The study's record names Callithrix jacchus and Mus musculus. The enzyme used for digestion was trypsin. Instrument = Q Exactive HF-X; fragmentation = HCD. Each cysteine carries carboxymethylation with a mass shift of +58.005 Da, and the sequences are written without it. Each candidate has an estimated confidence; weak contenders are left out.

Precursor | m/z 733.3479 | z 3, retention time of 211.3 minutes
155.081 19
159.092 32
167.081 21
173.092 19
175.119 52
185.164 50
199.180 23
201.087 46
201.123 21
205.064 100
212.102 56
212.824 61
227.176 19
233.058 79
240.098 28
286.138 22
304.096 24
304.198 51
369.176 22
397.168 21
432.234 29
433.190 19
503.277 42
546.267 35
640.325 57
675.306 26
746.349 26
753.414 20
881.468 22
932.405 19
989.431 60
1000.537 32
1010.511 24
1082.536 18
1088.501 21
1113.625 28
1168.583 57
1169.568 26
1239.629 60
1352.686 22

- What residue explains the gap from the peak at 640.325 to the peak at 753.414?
  Delta = 113.089; match: leucine or isoleucine (L/I) (residue mass 113.084).

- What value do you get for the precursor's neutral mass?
  2197.022 Da; that is (m/z − 1.00728) times 3.

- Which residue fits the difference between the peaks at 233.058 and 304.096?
  The residue mass of alanine (A) is 71.037, which matches the gap of 71.038.

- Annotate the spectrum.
  y1 (175.119) | y3 (432.234) | y4 (503.277) | y5 (640.325) | y6 (753.414) | y7 (881.468) | y8 (1010.511) | y10 (1168.583) | y11 (1239.629) | y12 (1352.686) | b2 (233.058) | b3 (304.096) | a2 (205.064) | internal-AE-CO (173.092) | internal-IL-CO (199.180) | internal-AE (201.087) | internal-IL (227.176) | internal-DGI (286.138) | immonium W (159.092)

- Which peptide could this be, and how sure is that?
  ACAEQDGILASAEQLHAAWR 99%